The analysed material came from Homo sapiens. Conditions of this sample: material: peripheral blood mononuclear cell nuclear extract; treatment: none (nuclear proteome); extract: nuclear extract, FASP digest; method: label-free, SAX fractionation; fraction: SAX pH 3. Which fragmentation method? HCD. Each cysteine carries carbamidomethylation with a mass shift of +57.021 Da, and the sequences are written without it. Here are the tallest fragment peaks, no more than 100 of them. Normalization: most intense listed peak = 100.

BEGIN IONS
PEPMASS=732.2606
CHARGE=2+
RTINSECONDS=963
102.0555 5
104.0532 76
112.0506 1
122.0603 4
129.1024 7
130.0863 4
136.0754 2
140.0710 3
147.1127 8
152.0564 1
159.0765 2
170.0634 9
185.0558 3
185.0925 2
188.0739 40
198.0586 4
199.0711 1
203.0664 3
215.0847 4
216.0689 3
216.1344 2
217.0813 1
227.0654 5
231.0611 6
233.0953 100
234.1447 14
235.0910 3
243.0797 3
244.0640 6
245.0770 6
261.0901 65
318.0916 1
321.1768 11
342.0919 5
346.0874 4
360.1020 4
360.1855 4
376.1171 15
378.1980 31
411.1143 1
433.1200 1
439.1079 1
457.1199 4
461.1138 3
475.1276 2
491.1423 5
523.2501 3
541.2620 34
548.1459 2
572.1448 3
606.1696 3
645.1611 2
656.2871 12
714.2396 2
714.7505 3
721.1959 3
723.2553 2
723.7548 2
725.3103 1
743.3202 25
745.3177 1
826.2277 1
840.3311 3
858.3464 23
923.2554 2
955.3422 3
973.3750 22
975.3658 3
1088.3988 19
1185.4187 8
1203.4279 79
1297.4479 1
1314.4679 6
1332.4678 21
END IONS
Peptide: MEDDDDSDYGSSK
How sure: 99%
Modified residues: none
Formula: C56H82N14O30S
Theoretical neutral mass: 1462.5042 Da
Intensity explained: 86%
Source protein: Nuclear ubiquitous casein and cyclin-dependent kinase substrate 1 (NUCKS1, Q9H1E3)
Position in protein: 138-150
Protein's organism: Homo sapiens
Labelled peaks:
- y1, 147.1127
- y2, 234.1447
- y3, 321.1768
- y4, 378.1980
- y5, 541.2620
- y6, 656.2871
- y7, 743.3202
- y8, 858.3464
- y9, 973.3750
- y10, 1088.3988
- y11, 1203.4279
- y12, 1332.4678
- b2, 261.0901
- b3, 376.1171
- b4, 491.1423
- b5, 606.1696
- b6, 721.1959
- b8, 923.2554
- y1-18, 129.1024
- y1-17, 130.0863
- y2-18, 216.1344
- y4-18, 360.1855
- y5-18, 523.2501
- y7-18, 725.3103
- y8-18, 840.3311
- y11-18, 1185.4187
- y12-18, 1314.4679
- b2-18, 243.0797
- a2, 233.0953
- p-18^2, 723.2553
- internal DS-18, 185.0558
- internal DS, 203.0664
- internal ED-28, 217.0813
- internal ED-18, 227.0654
- internal DD, 231.0611
- internal ED, 245.0770
- internal DDS, 318.0916
- internal EDD-18, 342.0919
- internal DDD, 346.0874
- internal EDD, 360.1020
- internal DDDS, 433.1200
- internal DDDD, 461.1138
- internal EDDD, 475.1276
- immonium E, 102.0555
- immonium M, 104.0532
- immonium Y, 136.0754
- p-18^2 M+1, 723.7548